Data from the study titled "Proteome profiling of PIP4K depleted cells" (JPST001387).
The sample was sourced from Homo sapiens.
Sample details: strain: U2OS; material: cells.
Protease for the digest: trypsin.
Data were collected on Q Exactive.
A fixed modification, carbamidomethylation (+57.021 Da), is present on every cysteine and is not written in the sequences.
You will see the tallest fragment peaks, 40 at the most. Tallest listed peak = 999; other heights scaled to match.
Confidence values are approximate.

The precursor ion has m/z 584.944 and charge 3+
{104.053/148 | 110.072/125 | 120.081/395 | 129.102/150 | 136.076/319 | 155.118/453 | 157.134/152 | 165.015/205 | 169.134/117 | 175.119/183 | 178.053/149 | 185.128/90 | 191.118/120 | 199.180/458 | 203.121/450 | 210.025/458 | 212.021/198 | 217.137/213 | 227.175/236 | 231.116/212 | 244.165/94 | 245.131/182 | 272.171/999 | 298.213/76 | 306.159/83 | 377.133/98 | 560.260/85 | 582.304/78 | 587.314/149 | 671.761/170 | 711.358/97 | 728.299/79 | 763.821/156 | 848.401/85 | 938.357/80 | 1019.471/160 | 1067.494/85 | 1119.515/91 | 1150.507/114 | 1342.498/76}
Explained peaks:
- 175.119: y1+ +R
- 306.159: y2+ +M
- 582.304: y4+ +LY
- 711.358: y5+ +E
- 848.401: y6+ +H
- 1019.471: y8+ +GN
- 671.761: y10++ +CM[Dioxidation]
- 728.299: y11++ +L
- 763.821: y12++ +A
- 227.175: b2+ +IL
- 298.213: b3+ +A
- 199.180: a2+
- 104.053: imm(M)
- 110.072: imm(H)
- 136.076: imm(Y)
Possible peptides:
  ILALCM[Dioxidation]GNHELYMR	fairly high, 90%
Calculated mass: 1751.8157 Da | Intensity explained: 31% | Cleavages seen: 9 of 13 | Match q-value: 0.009